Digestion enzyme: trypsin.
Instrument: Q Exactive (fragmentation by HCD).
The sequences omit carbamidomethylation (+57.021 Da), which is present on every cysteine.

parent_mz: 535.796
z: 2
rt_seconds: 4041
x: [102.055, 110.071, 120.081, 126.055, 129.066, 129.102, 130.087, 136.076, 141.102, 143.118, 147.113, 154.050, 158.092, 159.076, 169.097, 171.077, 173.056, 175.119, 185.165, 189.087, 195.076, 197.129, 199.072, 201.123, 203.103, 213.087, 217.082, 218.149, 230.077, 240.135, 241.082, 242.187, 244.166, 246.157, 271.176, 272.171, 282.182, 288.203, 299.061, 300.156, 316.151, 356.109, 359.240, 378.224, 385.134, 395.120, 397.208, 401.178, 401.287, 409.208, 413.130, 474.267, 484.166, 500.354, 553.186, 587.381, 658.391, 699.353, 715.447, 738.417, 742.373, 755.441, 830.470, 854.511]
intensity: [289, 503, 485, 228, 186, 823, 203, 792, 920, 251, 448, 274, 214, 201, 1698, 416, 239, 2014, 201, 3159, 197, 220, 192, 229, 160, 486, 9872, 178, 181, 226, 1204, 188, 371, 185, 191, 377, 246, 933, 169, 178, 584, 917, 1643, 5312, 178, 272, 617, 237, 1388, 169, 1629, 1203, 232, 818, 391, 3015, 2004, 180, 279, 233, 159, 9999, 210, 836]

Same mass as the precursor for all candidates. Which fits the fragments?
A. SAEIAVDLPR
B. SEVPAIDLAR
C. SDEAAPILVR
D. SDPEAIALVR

Choice B (SEVPAIDLAR).

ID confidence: confident
What each peak is: y1+ = 175.12, y2+ = 246.16, y3+ = 359.24, y4+ = 474.27, y6+ = 658.39, y7+ = 755.44, y7++ = 378.22, y8+ = 854.51, b2+ = 217.08, b3+ = 316.15, y1-NH3+ = 158.09, y7-NH3+ = 738.42, b2-H2O+ = 199.07, a2+ = 189.09, PA-CO internal = 141.10, PA internal = 169.10, VP internal = 197.13, PAI internal = 282.18, AID internal = 300.16, EVPA internal = 397.21, Imm-E = 102.06